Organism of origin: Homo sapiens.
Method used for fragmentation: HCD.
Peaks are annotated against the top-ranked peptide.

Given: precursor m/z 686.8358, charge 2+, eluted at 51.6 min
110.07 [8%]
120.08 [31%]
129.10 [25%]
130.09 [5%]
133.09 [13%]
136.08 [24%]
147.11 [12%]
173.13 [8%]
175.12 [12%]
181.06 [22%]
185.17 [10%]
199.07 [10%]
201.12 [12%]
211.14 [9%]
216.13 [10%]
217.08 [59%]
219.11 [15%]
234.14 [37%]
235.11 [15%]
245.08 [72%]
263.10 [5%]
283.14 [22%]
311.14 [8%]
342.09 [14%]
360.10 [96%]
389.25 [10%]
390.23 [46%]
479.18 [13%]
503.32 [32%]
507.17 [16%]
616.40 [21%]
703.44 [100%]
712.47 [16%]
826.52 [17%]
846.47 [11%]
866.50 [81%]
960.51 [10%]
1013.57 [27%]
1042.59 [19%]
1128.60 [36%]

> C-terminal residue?
Lysine, symbol K.

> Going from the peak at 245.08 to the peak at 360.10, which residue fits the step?
The residue matching the gap of 115.02 is aspartate (D), residue mass 115.03.

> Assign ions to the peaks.
y1: 147.11
y2: 234.14
y4: 390.23
y5: 503.32
y6: 616.40
y7: 703.44
y8: 866.50
y9: 1013.57
y10: 1128.60
b2: 245.08
b3: 360.10
b4: 507.17
y1-H2O: 129.10
y1-NH3: 130.09
y2-H2O: 216.13
b3-H2O: 342.09
a2: 217.08
a4: 479.18
int SL-CO: 173.13
int SL: 201.12
int DF: 263.10
int FY-CO: 283.14
int FY: 311.14
F immonium: 120.08
Y immonium: 136.08

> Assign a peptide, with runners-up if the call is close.
DQ[Deamidated]DFYSLLGVSK
Certainty: 99%

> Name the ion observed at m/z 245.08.
Assignment for m/z 245.08: b2, i.e. the first 2 residues (DQ), charge 1+.

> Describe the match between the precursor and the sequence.
The calculated m/z equals 686.8352; accordingly, the error equals +0.9 ppm.

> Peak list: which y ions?
y1, y2, y4, y5, y6, y7, y8, y9 and y10.